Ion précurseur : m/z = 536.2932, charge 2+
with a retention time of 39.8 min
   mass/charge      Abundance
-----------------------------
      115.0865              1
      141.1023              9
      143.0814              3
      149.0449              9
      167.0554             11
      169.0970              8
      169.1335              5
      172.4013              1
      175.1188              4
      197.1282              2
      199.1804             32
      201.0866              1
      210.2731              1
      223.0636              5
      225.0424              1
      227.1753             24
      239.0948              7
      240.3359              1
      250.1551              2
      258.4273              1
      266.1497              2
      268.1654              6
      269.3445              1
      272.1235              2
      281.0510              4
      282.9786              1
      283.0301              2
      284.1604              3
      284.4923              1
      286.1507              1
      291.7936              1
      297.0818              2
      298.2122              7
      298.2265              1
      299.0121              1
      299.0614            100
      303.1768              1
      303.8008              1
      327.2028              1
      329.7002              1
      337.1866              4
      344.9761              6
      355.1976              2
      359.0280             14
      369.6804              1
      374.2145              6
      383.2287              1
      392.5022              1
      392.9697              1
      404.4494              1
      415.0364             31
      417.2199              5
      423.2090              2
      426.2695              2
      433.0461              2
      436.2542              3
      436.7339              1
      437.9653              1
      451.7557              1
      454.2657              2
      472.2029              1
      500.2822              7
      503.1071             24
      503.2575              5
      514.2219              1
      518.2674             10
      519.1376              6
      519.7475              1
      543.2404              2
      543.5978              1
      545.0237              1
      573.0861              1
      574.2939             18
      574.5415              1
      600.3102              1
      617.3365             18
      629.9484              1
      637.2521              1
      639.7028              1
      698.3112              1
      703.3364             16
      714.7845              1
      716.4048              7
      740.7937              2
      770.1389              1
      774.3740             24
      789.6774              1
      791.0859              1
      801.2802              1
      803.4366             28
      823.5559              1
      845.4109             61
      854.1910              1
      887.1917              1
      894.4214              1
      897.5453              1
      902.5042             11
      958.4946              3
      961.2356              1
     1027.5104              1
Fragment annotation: y8 (845.41), a2 (199.18), b2 (227.18), y7 (774.37), y5 (574.29), y6 (703.34), b3 (298.21), y3 (374.21), y4 (503.26), y1 (175.12), y9 (958.49), internal AAE (272.12), y8++ (423.21), y2-NH3 (286.15), y2 (303.18)
Peptide call: LLAAEAEAQR - very strong
Modifications: none; Monoisotopic mass: 1070.5720 Da; Matched intensity: 33%; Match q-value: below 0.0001; Source protein: V-type proton ATPase subunit G (CHLRE_11g468550v5, A8JC42); Species: Chlamydomonas reinhardtii; Stretches of unproven order: none

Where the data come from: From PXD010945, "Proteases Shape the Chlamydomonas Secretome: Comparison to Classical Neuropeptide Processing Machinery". Species sampled: Chlamydomonas reinhardtii. Conditions of this sample: material: soluble secretome of mating gametes; extract: SDS-PAGE gel slice, tryptic digest. The proteins underwent trypsin digestion. Source instrument: Orbitrap Fusion.